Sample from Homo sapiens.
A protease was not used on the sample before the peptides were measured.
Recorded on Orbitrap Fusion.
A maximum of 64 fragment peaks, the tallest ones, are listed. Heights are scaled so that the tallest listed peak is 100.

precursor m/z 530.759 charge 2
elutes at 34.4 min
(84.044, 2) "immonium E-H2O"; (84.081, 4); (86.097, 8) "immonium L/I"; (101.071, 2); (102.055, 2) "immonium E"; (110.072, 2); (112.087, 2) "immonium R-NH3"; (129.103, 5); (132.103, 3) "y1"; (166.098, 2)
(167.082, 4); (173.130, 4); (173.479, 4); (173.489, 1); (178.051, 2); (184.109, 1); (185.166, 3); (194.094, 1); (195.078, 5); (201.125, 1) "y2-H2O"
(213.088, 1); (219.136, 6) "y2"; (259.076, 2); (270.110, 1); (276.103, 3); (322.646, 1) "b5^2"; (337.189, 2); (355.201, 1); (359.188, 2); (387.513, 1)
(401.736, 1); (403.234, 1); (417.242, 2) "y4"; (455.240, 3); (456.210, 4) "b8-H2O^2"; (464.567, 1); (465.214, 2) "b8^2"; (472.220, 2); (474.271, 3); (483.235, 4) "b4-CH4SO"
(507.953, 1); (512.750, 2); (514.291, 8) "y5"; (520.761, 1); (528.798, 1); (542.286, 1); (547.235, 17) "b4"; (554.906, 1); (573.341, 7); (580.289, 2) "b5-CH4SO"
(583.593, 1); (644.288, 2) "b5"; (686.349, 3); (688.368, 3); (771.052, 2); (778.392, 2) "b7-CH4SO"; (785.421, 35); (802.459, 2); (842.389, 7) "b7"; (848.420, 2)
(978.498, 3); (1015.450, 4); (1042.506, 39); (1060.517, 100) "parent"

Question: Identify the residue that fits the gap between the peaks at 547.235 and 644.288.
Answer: Subtraction gives 97.053, which matches the residue mass of proline (P) (97.053).

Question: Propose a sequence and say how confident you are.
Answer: RM(+15.99)NEPPTSL (confident)

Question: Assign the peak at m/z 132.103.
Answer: m/z 132.103 is labelled y1, which refers to the last residue (L), charge 1+.

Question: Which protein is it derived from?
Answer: Ubiquitin-like modifier-activating enzyme ATG7 (ATG7, O95352), residues 611 to 619.

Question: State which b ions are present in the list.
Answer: b4, b5, b7 and b8.

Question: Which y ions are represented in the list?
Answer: y1, y2, y4 and y5.